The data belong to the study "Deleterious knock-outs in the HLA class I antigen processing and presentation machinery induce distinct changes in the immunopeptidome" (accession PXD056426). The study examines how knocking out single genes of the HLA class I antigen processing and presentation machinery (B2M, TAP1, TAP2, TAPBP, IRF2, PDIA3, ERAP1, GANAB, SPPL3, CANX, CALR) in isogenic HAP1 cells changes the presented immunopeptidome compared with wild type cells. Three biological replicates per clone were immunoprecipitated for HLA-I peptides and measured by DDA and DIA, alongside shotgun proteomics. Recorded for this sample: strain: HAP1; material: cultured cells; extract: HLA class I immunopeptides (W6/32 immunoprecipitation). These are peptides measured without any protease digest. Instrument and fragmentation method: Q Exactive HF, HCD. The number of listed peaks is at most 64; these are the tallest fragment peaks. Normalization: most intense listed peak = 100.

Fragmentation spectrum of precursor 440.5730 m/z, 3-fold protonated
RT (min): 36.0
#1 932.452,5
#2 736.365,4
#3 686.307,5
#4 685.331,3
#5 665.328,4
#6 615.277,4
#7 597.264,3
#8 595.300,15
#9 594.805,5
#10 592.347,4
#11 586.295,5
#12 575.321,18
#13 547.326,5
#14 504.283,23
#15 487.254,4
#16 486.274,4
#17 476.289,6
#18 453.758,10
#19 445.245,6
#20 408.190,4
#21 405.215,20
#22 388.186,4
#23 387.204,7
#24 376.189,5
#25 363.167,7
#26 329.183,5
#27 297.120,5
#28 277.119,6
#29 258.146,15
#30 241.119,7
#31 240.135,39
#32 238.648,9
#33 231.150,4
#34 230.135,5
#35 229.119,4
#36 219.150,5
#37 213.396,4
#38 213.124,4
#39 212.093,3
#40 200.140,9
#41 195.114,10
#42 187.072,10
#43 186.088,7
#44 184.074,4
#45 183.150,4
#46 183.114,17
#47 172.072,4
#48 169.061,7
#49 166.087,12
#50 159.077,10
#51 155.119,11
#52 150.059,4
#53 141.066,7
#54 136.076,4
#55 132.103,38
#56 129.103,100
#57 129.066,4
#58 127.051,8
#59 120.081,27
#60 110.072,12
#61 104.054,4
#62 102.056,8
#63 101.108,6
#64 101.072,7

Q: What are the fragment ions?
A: 132.103: y1 +L; 258.146: b2 +KE; 405.215: b3 +F; 504.283: b4 +V; 575.321: b5 +A; 445.245: b8++ +KEG; 594.805: b11++ +QGN; 229.119: y2-NH3; 240.135: b2-H2O; 241.119: b2-NH3; 387.204: b3-H2O; 388.186: b3-NH3; 486.274: b4-H2O; 487.254: b4-NH3; 586.295: b11-NH3++; 101.108: a1; 476.289: a4; 547.326: a5; 329.183: internal-AKE; 376.189: internal-EFV; 101.072: imm. Q; 102.056: imm. E; 120.081: imm. F

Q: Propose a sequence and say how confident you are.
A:
#1 KEFVAKEGQGNL [0.99]

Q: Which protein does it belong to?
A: NEDD8-activating enzyme E1 regulatory subunit (NAE1, Q13564), residues 312 to 323.

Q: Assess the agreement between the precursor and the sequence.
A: The error is +6.9 ppm, given a calculated m/z of 440.5700.

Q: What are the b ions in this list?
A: b2, b3, b4, b5, b8 and b11.

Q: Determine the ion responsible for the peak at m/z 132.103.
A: mz=132.103; ion=y1; description=the last residue (L), charge 1+